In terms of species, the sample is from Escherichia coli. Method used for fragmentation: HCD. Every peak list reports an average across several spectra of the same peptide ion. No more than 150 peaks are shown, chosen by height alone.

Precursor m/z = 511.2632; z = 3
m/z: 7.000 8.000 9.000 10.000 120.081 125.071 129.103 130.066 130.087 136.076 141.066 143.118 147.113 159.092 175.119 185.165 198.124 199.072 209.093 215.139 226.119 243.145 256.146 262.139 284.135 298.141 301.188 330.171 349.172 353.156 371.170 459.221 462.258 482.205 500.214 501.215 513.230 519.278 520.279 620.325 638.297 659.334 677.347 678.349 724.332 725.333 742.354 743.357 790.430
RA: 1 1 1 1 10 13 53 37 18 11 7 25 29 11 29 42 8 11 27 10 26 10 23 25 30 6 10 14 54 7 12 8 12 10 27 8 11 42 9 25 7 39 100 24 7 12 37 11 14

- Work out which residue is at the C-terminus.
  The residue is lysine (K).

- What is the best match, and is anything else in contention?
  NKPWSEIGTGLSDK (0.99)

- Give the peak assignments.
  129.10	y1-H2O
130.09	y1-NH3
147.11	y1
159.09	Imm-W
226.12	b2-NH3
243.15	b2
256.15	internal PW-CO
262.14	y2
284.14	internal PW
330.17	y7-H2O 2+
349.17	y3
353.16	internal PWS-H2O
371.17	internal PWS
462.26	y4
500.21	internal PWSE
501.22	internal PWSE M+1
519.28	y5
520.28	y5 M+1
620.33	y6
659.33	y7-H2O
677.35	y7
678.35	y7 M+1
725.33	b6-NH3
742.35	b6
743.36	b6 M+1
790.43	y8

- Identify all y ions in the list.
  y1, y2, y3, y4, y5, y6, y7 and y8.

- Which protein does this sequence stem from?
  Hydrogenase-1 large chain (hyaB, P0ACD8), residues 286 to 299.